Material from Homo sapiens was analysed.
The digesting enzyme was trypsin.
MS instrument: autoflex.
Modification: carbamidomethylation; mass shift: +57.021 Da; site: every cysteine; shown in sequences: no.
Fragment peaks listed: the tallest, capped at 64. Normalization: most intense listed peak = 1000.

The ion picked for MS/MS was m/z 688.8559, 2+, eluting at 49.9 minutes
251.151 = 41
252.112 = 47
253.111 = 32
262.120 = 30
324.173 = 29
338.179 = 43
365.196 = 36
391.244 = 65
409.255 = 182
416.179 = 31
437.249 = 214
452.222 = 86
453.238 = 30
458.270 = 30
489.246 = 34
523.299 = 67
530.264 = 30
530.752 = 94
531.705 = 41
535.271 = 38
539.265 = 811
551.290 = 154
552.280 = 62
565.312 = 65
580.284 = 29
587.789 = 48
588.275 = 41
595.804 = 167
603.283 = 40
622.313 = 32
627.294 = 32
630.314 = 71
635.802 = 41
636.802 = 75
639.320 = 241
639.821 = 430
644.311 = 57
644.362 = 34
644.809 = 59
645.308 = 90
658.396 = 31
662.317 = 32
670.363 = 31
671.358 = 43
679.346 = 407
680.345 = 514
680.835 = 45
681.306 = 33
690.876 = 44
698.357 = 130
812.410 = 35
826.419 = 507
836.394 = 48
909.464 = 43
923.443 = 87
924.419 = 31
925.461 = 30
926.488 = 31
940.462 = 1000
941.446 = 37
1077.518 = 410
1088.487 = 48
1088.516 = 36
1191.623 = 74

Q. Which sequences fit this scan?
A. VSIHNFNINYR (99%)

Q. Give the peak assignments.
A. y2 +YR (338.179); y3 +N (452.222); y4 +I (565.312); y5 +N (679.346); y6 +F (826.419); y7 +N (940.462); y8 +H (1077.518); y8^2 (539.265); y9^2 +I (595.804); y10^2 +S (639.320); b4 (437.249); b5 +N (551.290); b6 +F (698.357); b7 +N (812.410); y5-NH3 (662.317); y7-NH3 (923.443); y8-NH3^2 (530.752); y10-H2O^2 (630.314); a4 (409.255); a5 (523.299); a6 (670.363); precursor-NH3^2 (680.345); internal-IH (251.151); internal-NF (262.120); internal-NFNI (489.246)

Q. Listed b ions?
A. b4, b5, b6 and b7.

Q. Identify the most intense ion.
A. The m/z 940.462 peak is y7, meaning the last 7 residues (NFNINYR), charge 1+.